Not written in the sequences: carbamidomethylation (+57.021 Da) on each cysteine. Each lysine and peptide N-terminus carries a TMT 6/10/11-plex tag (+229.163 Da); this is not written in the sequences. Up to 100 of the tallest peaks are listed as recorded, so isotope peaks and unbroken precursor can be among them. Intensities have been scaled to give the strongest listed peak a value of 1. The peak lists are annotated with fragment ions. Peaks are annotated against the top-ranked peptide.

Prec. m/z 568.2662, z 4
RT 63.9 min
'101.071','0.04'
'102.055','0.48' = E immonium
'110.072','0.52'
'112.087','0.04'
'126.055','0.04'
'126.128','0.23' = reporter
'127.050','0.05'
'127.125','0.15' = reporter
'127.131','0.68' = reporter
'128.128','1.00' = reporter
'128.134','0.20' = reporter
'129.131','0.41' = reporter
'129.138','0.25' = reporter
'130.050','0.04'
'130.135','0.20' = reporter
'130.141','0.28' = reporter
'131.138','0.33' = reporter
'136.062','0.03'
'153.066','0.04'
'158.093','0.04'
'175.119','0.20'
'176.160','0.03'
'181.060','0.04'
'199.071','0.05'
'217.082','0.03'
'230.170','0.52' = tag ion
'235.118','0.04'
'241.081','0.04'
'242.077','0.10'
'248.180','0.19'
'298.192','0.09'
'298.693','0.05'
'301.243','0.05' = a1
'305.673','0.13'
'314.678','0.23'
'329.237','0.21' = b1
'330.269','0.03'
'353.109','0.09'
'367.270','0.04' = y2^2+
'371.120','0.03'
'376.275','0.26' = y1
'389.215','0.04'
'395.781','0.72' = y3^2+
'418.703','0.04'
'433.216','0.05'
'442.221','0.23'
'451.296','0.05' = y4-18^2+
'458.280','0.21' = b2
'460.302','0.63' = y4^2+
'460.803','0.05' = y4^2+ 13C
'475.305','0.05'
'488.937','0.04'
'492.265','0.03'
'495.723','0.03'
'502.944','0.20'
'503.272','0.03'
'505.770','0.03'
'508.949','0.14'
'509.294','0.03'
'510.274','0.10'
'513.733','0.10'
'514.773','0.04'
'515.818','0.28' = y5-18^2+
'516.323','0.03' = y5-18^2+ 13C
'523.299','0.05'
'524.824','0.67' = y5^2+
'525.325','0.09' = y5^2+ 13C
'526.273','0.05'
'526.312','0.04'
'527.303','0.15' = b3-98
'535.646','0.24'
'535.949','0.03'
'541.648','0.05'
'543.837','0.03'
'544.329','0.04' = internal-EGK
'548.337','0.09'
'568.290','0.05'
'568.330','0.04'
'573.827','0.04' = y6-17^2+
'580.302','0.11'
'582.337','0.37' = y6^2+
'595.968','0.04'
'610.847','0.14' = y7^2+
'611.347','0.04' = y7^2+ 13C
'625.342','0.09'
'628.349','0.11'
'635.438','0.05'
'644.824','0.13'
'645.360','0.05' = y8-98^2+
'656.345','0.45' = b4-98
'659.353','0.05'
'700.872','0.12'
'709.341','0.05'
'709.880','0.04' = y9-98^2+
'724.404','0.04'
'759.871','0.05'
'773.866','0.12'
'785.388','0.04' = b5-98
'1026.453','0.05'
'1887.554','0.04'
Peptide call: VES[+79.9663]EES[+79.9663]GDEEGKK
Match confidence: near certain
Explained intensity: 65%; Protein: Protein phosphatase 1 regulatory subunit 7 (Ppp1r7, Q3UM45); Precursor neutral mass: 2269.036 Da; Order not shown by the fragments: S3-S6

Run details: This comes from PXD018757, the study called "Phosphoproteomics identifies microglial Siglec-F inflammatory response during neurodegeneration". Origin (species): Mus musculus. Sample details: method: TMT labelled, phosphopeptide enrichment, LC-MS/MS. Proteins were subjected to digestion with trypsin. MS/MS fragmentation: HCD.